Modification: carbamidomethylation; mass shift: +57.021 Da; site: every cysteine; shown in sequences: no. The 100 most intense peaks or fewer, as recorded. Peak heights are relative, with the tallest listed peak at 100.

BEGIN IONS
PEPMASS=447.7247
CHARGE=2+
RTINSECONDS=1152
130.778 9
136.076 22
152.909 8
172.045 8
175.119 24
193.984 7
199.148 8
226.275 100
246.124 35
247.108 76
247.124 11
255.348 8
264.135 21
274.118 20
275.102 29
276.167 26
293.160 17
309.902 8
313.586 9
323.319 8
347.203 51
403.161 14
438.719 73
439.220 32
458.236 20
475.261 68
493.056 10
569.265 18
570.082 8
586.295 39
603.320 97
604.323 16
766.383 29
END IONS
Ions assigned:
| m/z | ion |
|---|---|
| 136.076 | immonium Y |
| 175.119 | y1 |
| 264.135 | a2 |
| 274.118 | b2-H2O |
| 275.102 | b2-NH3 |
| 276.167 | y2 |
| 293.160 | y5-H2O++ |
| 347.203 | y3 |
| 403.161 | b3-NH3 |
| 438.719 | prec-H2O++ |
| 439.220 | prec-H2O++ isotope |
| 458.236 | y4-NH3 |
| 475.261 | y4 |
| 586.295 | y5-NH3 |
| 603.320 | y5 |
| 604.323 | y5 isotope |
| 766.383 | y6 |
Peptide call: QYQQATR
Chance of being right: 99%
Modified residues: none
Theoretical neutral mass: 893.4355 Da
Precursor error: -0.8 ppm
Protein match: Geranylgeranyl diphosphate reductase, chloroplastic (CHLRE_01g050950v5, A8HNE8)
Position in protein: 311-317
Order not shown by the fragments: none

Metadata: The study's record names Synechocystis sp. PCC 6803 and Chlamydomonas reinhardtii. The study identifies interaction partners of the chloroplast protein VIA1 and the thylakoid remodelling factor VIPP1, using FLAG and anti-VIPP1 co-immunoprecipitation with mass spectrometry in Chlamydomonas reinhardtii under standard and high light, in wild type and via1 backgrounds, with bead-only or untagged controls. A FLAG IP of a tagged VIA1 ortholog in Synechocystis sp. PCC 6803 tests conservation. Experimental condition: extract: co-immunoprecipitation eluate, in-gel trypsin digest. Enzymatic digestion was performed using trypsin. The experiment used HCD for fragmentation.